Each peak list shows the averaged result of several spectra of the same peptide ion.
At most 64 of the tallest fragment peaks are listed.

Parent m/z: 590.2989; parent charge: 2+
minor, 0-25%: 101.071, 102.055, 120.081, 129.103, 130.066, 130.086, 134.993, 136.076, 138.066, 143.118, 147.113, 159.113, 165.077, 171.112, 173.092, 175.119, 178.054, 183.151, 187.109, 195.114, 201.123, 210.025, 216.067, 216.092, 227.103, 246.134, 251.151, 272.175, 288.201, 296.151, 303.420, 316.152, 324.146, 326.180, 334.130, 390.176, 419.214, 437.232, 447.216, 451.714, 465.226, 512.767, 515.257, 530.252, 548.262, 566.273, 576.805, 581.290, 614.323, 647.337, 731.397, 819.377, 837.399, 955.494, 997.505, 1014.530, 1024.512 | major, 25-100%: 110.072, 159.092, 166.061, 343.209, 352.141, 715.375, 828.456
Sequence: (fo)-HWLTVGDPAR, probability 99%
Mods: formylation on the N-terminus | Chemical formula: C53H78N16O15
Interpreted peaks:
343.209,y_3
352.141,b_2
715.375,y_7
166.061,b_1
828.456,y_8
110.072,imm H
159.092,imm W
548.262,b_4-18
581.290,p-18(2+)
175.119,y_1
614.323,y_6
515.257,y_5
324.146,a_2
465.226,b_3
1014.530,y_9
334.130,b_2-18
819.377,b_7-18
647.337,b_5-18
566.273,b_4
437.232,a_3
201.123,internal TV
447.216,b_3-18
326.180,y_3-17
138.066,a_1
997.505,y_9-17

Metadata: Sample source (organism): Escherichia coli. Dissociation method: HCD.